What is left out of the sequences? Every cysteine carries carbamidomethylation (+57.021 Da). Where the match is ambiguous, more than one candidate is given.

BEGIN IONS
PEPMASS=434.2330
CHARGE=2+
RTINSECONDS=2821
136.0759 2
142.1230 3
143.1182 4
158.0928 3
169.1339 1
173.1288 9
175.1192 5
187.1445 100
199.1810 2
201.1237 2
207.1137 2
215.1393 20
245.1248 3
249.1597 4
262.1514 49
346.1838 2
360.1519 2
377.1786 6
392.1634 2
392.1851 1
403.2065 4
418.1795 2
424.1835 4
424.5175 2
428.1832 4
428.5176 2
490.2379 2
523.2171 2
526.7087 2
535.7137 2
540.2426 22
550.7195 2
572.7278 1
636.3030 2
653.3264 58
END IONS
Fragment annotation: 175.1192 y1+ +R, 262.1514 y2+ +S, 377.1786 y3+ +N(+0.98), 653.3264 y5+ +YI, 215.1393 b2+ +TL, 158.0928 y1-NH3+, 245.1248 y2-NH3+, 360.1519 y3-NH3+, 636.3030 y5-NH3+, 187.1445 a2+, 392.1851 int YIN(+0.98), 136.0759 Imm-Y
Proposed sequence: TLYIN(+0.98)SR [medium]; TLIYN(+0.98)SR [very low]

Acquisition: Sample species: Homo sapiens. Sample details: strain: NCI-H1975; material: cell lysate immunoprecipitate; extract: anti-V5 immunoprecipitation, in-gel digest. Digestion of the proteins employed trypsin. The method of fragmentation was HCD.